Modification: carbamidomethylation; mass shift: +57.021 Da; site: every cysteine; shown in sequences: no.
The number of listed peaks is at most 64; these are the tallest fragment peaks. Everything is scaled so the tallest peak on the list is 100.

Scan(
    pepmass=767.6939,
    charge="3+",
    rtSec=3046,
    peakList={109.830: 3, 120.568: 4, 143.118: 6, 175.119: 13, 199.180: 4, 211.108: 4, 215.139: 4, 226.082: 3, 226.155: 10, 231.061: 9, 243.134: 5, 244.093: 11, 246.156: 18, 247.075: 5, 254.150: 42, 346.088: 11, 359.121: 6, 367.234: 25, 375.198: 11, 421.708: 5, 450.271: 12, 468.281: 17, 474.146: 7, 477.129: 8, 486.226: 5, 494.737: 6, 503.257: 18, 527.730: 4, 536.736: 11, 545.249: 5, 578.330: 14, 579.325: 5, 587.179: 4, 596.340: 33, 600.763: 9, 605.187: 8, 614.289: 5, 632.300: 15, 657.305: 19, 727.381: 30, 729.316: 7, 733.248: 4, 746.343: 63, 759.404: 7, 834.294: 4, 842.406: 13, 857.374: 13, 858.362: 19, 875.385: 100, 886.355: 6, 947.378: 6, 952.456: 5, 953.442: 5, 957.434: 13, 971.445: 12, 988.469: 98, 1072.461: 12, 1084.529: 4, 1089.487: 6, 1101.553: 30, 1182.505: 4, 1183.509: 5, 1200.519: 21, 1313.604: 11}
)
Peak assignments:
- 175.119: y1 +R
- 246.156: y2 +A
- 375.198: y3 +E
- 503.257: y4 +Q
- 632.300: y5 +E
- 746.343: y6 +N
- 875.385: y7 +E
- 988.469: y8 +L
- 494.737: y8^2+
- 1101.553: y9 +L
- 254.150: b2 +[+26.0157]-VQ
- 367.234: b3 +L
- 468.281: b4 +T
- 596.340: b5 +Q
- 727.381: b6 +M
- 842.406: b7 +D
- 957.434: b8 +D
- 1072.461: b9 +D
- 1200.519: b10 +Q
- 1313.604: b11 +L
- 486.226: y4-NH3
- 614.289: y5-H2O
- 729.316: y6-NH3
- 857.374: y7-H2O
- 858.362: y7-NH3
- 971.445: y8-NH3
- 1084.529: y9-NH3
- 450.271: b4-H2O
- 578.330: b5-H2O
- 1182.505: b10-H2O
- 226.155: a2
- 215.139: internal LT
- 231.061: internal DD
- 243.134: internal LE
- 244.093: internal DQ
- 247.075: internal MD
- 346.088: internal DDD
- 359.121: internal DDQ
- 474.146: internal DDDQ
- 477.129: internal MDDD
- 1183.509: b10-H2O 13C
Plausible peptides:
1. [+26.0157]-VQLTQMDDDQLLENEQEAR (85%)
2. anything else (15%)
Mass error: +0.4 ppm
Bond coverage: 17 of 18
Source protein: Condensin complex subunit 1 (dpy-28, Q9U2M1)

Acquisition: The sample originates from Caenorhabditis elegans. Sample conditions: treatment: BS3 cross-linking; dose: 0.5 mM BS3; extract: in-gel trypsin digest of cross-linked bands. For digestion, trypsin was used. Recorded on Orbitrap Ascend.